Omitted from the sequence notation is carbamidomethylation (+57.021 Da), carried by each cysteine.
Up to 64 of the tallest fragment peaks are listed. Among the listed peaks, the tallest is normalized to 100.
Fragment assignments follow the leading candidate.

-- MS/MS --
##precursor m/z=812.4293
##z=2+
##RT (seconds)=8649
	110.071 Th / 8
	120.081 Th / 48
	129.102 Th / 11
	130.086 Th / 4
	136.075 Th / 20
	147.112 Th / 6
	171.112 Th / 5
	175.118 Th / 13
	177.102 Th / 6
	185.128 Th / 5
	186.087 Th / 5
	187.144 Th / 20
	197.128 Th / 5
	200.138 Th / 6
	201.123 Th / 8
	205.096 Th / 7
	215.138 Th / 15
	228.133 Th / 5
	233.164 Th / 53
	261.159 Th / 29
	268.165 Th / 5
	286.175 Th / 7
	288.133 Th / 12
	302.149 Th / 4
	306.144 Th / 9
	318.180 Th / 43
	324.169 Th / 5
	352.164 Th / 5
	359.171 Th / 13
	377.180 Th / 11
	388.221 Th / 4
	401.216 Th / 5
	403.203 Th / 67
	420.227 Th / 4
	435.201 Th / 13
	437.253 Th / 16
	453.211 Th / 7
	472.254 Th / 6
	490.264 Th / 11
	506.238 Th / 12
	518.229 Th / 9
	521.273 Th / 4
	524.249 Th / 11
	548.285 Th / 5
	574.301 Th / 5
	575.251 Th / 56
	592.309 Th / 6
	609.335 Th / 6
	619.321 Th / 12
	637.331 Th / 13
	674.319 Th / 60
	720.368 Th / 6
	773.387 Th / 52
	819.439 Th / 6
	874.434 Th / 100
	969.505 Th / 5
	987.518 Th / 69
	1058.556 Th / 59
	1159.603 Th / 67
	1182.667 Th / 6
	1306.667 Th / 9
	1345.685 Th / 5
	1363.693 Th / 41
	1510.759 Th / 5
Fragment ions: y1 at 175.12, y4 at 403.20, y5 at 518.23, y6 at 575.25, y7 at 674.32, y8 at 773.39, y9 at 874.43, y10 at 987.52, y11 at 1058.56, y12 at 1159.60, y13 at 1306.67, y14 at 1363.69, y15 at 1510.76, b2 at 261.16, b3 at 318.18, b6 at 637.33, y10-H2O at 969.51, y11-NH3^2 at 521.27, y14-H2O at 1345.69, b5-H2O at 548.29, b6-H2O at 619.32, a2 at 233.16, a6 at 609.34, int(FG-CO) at 177.10, int(AL) at 185.13, int(LT-CO) at 187.14, int(LT-H2O) at 197.13, int(TV) at 201.12, int(FG) at 205.10, int(LT) at 215.14, int(TAL-H2O) at 268.17, int(TAL) at 286.18, int(GFT-H2O) at 288.13, int(GFT) at 306.14, int(FGF) at 352.16, int(GFTA) at 377.18, int(FGFT) at 453.21, Imm-F at 120.08
Assignment: IFGFTALTVVGDGNGR, probability 0.99
Elemental formula: C73H114N20O22
Theoretical neutral mass: 1622.8417 Da
Precursor error: +1.5 ppm
Cleavages seen: 13 of 15
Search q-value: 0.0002
Observed mass: 1622.844 Da
Residues whose order the peaks leave open: G13-G15

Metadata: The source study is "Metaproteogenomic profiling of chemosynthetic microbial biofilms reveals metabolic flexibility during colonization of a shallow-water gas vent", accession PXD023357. Sample details: organism: microbial mat metagenome (Epsilon- and Gammaproteobacteria); material: filamentous microbial biofilm; setting: shallow-water marine gas vent, about 3 m depth; extract: total protein, Laemmli buffer and urea, in-gel trypsin digest; method: label-free nanoLC-MS/MS, C18, Q Exactive HF, data-dependent acquisition. Peptides were produced with trypsin as the protease.